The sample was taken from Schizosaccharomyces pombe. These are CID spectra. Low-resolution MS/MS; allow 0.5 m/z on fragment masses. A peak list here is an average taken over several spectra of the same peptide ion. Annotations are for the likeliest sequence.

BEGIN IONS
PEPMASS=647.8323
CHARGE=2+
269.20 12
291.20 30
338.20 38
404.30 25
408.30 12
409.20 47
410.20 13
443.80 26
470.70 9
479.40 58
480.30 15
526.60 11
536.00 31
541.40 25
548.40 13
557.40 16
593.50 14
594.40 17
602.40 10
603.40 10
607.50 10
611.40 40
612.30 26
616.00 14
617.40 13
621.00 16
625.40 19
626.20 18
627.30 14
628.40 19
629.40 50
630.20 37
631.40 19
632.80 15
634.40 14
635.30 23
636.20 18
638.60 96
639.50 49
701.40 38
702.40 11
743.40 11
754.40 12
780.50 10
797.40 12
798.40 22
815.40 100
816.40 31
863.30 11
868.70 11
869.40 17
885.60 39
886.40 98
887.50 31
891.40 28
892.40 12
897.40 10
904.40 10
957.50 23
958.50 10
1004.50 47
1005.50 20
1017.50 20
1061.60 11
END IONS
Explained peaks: [(291.20, "y3"), (404.30, "y4"), (541.40, "y5"), (701.40, "y6"), (815.40, "y7"), (408.30, "y7 2+"), (886.40, "y8"), (443.80, "y8 2+"), (957.50, "y9"), (479.40, "y9 2+"), (536.00, "y10 2+"), (338.20, "b3"), (409.20, "b4"), (480.30, "b5"), (594.40, "b6"), (754.40, "b7"), (891.40, "b8"), (1004.50, "b9"), (1061.60, "b10"), (797.40, "y7-H2O"), (798.40, "y7-NH3"), (869.40, "y8-NH3"), (638.60, "parent-H2O 2+"), (410.20, "b4 isotope"), (702.40, "y6 isotope"), (816.40, "y7 isotope"), (887.50, "y8 isotope"), (892.40, "b8 isotope"), (958.50, "y9 isotope"), (1005.50, "b9 isotope")]
Proposed peptide: Q(-17.03)LLAANC(+57.02)HIGSK
Match confidence: 0.99
Monoisotopic mass: 1293.6500 Da | Protein's organism: Schizosaccharomyces pombe | Order not fixed by the main ion series: Q1-L2, S11-K12